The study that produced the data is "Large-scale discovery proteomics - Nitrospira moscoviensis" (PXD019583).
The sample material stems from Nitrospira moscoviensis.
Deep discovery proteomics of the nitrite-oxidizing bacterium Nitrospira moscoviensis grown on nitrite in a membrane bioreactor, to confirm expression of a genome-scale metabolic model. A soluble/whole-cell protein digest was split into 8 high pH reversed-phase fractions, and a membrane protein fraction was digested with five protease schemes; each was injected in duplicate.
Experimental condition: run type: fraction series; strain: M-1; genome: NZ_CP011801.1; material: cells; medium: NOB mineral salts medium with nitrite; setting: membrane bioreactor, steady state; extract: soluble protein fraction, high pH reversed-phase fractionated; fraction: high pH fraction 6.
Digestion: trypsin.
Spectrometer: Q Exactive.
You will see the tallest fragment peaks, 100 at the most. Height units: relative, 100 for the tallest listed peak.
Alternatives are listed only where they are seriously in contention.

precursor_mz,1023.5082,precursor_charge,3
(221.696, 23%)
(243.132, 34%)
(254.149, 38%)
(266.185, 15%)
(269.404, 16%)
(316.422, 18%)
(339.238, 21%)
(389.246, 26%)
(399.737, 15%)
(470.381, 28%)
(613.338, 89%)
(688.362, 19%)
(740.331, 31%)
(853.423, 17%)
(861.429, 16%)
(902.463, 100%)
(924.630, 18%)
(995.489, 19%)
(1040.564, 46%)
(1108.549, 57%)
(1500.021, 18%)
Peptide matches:
  LEEDPGVLPEWPPSHHAHPAAISPDTLR [0.90]
Chemical formula: C138H206N38O42; Monoisotopic mass: 3067.5152 Da; Error: -4.0 ppm; Share of listed intensity explained: 58%; Cleavages seen: 8 of 27; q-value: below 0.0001; Protein match: Lipoprotein (NITMOv2_1474, A0A0K2GAC5); Location: 43-70; Species: Nitrospira moscoviensis
Labelled peaks:
243.132 → b2
254.149 → internal PGV
389.246 → y3
688.362 → y6
740.331 → b7
853.423 → b8
902.463 → y17 2+
995.489 → y18 2+
1040.564 → y10
1108.549 → y20 2+